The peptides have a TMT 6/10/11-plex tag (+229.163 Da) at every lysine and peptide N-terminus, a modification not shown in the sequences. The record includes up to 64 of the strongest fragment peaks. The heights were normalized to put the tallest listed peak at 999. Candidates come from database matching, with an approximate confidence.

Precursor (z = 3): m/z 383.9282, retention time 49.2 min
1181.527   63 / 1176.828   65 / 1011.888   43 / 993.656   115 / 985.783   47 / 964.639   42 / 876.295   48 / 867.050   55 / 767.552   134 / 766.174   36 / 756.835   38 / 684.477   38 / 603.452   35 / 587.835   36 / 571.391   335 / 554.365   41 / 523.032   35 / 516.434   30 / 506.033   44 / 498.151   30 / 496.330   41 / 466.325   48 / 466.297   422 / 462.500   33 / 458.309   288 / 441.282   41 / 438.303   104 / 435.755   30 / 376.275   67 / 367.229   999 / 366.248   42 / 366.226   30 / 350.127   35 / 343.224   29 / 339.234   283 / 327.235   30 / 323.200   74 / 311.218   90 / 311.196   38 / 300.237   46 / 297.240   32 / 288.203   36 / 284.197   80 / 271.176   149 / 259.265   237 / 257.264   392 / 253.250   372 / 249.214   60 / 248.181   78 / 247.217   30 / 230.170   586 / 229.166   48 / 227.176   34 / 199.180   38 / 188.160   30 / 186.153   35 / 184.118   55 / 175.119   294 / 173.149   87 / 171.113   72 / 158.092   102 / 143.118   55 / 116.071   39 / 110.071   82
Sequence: HVLLGLLR, probability 0.98
Monoisotopic mass: 1148.7597 Da
Error: +2.7 ppm
Fragment ions:
* 110.071 = immonium H
* 143.118 = int(LG-CO)
* 158.092 = y1-NH3
* 171.113 = int(LG)
* 175.119 = y1
* 184.118 = b1 2+
* 199.180 = int(LL-CO)
* 227.176 = int(LL)
* 230.170 = intact tag
* 271.176 = y2-NH3
* 284.197 = int(LLG)
* 288.203 = y2
* 339.234 = a1
* 367.229 = b1
* 438.303 = a2
* 441.282 = y4-NH3
* 458.309 = y4
* 466.297 = b2
* 554.365 = y5-NH3
* 571.391 = y5
* 684.477 = y6

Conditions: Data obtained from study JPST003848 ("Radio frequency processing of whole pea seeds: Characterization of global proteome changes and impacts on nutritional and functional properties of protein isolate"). Organism of origin: Lathyrus oleraceus subsp. oleraceus. Experimental condition: material: seed protein isolate. The proteins underwent trypsin digestion. Instrument of acquisition: Q Exactive.